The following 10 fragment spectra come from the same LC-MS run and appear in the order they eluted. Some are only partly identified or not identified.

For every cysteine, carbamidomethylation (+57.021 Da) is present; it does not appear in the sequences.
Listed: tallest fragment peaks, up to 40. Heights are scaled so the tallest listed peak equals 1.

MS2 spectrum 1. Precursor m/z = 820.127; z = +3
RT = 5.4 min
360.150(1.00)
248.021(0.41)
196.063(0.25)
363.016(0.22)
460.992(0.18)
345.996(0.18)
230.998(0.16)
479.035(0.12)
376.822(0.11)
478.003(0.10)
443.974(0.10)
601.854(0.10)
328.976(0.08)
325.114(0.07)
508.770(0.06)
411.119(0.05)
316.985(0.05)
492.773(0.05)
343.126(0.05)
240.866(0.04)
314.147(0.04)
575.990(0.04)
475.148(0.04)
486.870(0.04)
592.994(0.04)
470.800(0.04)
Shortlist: not identified

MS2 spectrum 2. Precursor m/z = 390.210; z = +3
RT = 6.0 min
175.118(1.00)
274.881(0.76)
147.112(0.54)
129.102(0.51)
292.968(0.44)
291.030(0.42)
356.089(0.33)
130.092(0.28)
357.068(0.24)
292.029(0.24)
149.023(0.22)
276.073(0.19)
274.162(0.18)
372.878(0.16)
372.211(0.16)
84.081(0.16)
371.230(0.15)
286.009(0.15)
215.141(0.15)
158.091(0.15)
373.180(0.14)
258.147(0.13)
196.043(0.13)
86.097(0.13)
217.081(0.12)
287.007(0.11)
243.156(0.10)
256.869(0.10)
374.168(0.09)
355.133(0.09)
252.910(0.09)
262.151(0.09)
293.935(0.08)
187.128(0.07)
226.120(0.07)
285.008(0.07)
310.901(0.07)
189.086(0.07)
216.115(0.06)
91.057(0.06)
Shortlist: unidentified

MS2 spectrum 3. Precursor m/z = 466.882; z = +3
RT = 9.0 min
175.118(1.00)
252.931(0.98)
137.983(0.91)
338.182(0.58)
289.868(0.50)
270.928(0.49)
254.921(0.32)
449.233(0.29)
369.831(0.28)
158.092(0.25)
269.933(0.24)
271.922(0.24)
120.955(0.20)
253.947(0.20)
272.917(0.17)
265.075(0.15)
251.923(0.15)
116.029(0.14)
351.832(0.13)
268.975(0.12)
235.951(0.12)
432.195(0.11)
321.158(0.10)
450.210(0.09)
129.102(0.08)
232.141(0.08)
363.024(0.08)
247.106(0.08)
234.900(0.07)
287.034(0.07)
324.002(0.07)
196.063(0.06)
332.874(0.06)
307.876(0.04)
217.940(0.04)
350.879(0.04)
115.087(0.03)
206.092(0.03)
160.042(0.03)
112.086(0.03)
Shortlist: unknown

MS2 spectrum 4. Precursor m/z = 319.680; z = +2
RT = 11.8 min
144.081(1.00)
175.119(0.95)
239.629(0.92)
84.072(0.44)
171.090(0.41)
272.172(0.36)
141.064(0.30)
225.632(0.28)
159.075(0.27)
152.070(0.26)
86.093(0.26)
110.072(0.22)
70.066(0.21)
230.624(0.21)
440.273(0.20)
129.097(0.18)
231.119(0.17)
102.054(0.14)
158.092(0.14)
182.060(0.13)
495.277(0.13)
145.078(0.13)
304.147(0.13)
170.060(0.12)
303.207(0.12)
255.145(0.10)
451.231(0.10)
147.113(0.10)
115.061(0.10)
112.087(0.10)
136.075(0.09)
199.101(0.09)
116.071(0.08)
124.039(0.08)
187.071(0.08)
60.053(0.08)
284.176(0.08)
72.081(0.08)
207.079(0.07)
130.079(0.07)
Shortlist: unknown

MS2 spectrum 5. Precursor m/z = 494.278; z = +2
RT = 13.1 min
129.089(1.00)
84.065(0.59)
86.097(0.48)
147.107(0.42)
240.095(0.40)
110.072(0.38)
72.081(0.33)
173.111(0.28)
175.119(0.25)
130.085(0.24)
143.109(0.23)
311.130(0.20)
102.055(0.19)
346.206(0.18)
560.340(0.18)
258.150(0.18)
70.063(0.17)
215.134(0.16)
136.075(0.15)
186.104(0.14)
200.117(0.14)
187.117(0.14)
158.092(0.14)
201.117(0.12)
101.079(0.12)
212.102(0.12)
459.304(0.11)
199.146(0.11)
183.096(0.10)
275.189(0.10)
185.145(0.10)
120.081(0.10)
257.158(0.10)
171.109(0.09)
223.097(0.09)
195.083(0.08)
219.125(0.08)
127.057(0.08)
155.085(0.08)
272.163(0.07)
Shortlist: no peptide assigned

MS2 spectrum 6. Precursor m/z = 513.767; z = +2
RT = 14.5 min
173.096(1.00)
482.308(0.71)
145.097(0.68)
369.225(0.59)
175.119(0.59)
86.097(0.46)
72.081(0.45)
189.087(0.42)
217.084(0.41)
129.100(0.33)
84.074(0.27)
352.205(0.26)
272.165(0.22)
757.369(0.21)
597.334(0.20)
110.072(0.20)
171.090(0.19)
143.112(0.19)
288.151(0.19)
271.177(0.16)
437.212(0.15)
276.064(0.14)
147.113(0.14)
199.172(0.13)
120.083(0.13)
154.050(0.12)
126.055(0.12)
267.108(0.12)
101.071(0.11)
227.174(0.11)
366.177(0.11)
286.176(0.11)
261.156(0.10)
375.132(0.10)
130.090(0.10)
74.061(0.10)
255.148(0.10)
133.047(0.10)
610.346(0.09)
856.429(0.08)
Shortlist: no peptide assigned

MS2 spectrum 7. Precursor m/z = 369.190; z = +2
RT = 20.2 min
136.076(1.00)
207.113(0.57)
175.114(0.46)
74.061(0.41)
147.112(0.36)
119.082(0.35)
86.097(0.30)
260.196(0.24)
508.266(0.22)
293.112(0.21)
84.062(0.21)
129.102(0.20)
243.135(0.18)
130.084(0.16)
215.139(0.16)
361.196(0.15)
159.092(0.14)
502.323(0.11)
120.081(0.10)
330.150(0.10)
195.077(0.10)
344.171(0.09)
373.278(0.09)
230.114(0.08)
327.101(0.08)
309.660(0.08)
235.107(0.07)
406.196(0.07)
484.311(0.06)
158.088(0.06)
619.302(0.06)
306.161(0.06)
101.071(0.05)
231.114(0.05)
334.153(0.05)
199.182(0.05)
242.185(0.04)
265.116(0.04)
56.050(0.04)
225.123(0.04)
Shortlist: none found

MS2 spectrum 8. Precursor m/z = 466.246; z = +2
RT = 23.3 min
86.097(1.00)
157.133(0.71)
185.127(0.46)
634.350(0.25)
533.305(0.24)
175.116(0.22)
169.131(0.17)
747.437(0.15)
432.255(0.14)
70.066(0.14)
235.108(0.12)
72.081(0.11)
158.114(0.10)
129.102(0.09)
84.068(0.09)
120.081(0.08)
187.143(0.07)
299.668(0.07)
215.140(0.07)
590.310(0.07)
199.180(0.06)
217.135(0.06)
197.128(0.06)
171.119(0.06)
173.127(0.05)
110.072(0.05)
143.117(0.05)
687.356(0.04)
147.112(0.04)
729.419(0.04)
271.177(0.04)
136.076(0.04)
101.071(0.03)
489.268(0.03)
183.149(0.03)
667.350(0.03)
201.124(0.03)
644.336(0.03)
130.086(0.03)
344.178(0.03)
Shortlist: unassigned

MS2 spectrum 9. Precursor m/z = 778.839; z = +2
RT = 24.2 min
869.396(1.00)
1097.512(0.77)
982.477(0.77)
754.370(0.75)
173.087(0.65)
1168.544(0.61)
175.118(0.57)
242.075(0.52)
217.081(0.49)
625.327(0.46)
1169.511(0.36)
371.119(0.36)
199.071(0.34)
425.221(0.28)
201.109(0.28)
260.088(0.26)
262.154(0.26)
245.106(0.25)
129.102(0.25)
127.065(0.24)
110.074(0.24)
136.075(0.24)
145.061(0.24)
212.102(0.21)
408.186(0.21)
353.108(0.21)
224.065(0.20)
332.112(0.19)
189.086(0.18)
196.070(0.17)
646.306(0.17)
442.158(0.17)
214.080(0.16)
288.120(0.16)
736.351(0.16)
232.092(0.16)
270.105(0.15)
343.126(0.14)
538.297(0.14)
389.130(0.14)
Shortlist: unknown

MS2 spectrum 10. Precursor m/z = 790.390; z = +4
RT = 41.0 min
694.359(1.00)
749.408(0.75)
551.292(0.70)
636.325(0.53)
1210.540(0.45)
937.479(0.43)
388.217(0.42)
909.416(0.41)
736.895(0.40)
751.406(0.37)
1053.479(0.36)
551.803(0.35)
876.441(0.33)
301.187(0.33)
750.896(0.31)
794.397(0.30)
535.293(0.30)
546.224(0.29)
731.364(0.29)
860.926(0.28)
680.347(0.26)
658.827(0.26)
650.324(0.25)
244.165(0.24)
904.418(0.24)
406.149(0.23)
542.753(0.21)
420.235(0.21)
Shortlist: unidentified

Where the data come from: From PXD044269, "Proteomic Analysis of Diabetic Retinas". The sample is from Mus musculus. The study asks how diabetes changes the retinal proteome and O-glycoproteome in mice. Retinas from streptozotocin-induced diabetic and vehicle-treated control mice were taken 12 weeks after injection and analysed by global GeLC-MS/MS proteomics, with a separate O-glycan enriched workflow. The peptides result from digestion with trypsin. Measurements were performed with LTQ Orbitrap Velos as the instrument.